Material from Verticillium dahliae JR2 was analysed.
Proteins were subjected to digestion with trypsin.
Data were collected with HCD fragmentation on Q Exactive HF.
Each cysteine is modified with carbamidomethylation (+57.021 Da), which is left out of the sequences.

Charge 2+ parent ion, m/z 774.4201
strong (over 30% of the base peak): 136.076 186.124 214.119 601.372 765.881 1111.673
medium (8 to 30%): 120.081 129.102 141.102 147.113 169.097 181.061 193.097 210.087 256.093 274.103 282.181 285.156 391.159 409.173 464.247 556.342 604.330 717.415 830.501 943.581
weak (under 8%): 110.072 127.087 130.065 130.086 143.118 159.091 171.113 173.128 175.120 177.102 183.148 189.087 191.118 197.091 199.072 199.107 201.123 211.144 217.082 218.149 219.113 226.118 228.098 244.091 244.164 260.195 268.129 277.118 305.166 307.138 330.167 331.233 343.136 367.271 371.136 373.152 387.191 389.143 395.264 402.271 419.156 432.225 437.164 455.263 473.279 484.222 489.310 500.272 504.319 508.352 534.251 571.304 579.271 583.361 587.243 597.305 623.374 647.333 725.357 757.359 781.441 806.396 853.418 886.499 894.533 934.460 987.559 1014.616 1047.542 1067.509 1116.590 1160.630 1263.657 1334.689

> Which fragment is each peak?
y1-H2O = 129.102; y1-NH3 = 130.086; immonium Y = 136.076; y1 = 147.113; a2 = 189.087; b2-H2O = 199.072; y2-NH3 = 201.123; b2 = 217.082; y2 = 218.149; b3-H2O = 256.093; b3 = 274.103; internal-PAL = 282.181; y3 = 331.233; internal-IDSA = 387.191; internal-PALL = 395.264; y4 = 402.271; a4 = 409.173; b4-H2O = 419.156; b4 = 437.164; internal-PALLI = 508.352; y11²⁺ = 556.342; b6-H2O = 587.243; y6 = 604.330; internal-PALLID = 623.374; y7 = 717.415; y8 = 830.501; y9 = 943.581; y10 = 1014.616; y11 = 1111.673

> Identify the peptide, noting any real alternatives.
ESGYPALLIDSALAK 0.99

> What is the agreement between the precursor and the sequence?
theoretical_mz=774.4194; error=+0.9 ppm.

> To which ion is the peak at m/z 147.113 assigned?
That's y1 at m/z 147.113, in other words the last residue (K), charge 1+.

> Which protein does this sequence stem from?
Uncharacterized protein (BJF96_g1833, A0A2J8CD73), residues 195 to 209.

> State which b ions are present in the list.
b2, b3 and b4.